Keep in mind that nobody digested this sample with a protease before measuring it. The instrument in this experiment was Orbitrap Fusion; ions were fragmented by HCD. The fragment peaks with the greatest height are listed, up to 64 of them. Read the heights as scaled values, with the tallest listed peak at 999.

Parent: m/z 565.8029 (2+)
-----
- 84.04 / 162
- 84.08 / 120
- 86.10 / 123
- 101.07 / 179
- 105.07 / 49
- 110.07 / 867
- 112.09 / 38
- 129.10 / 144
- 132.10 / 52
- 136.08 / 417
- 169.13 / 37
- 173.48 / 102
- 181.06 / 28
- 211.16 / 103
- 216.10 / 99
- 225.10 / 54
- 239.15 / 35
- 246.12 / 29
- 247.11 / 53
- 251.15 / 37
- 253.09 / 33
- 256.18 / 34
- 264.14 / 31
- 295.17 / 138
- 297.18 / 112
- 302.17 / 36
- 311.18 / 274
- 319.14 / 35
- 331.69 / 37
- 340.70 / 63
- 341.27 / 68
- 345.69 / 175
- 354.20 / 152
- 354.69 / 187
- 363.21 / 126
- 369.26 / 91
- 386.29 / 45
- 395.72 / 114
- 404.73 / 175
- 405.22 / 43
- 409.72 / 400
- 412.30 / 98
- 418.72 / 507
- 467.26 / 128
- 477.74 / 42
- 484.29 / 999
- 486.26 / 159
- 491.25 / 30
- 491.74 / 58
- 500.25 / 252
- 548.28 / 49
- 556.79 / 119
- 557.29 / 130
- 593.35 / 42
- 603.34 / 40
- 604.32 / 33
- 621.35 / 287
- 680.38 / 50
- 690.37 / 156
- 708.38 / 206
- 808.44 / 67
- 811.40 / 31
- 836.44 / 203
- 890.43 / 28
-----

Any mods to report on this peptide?
No modifications to list.

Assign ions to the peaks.
132.10 y1, 295.17 y2, 256.18 b2, 369.26 b3, 484.29 b4, 621.35 b5, 311.18 b5^2+, 708.38 b6, 354.69 b6^2+, 836.44 b7, 418.72 b7^2+, 500.25 b8^2+, 405.22 y3-18, 239.15 b2-17, 467.26 b4-17, 603.34 b5-18, 604.32 b5-17, 302.17 b5-18^2+, 690.37 b6-18, 345.69 b6-18^2+, 409.72 b7-18^2+, 491.25 b8-18^2+, 491.74 b8-17^2+, 341.27 a3, 593.35 a5, 680.38 a6, 808.44 a7, 556.79 precursor-18^2+, 557.29 precursor-17^2+, 216.10 SQ internal, 225.10 HS internal, 253.09 DH internal, 84.04 immonium Q-17, 86.10 immonium L/I, 101.07 immonium Q, 110.07 immonium H, 112.09 immonium R-17, 136.08 immonium Y

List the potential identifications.
RVIDHSQYL (confidence 99%)

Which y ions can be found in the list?
y1 and y2.

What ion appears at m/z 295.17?
The annotation at m/z 295.17 is y2, which stands for the last 2 residues (YL), charge 1+.

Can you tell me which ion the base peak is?
The signal at m/z 484.29 is annotated b4: the first 4 residues (RVID), charge 1+.

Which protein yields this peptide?
BTB/POZ domain-containing protein 9 (BTBD9, Q96Q07), residues 362 to 370.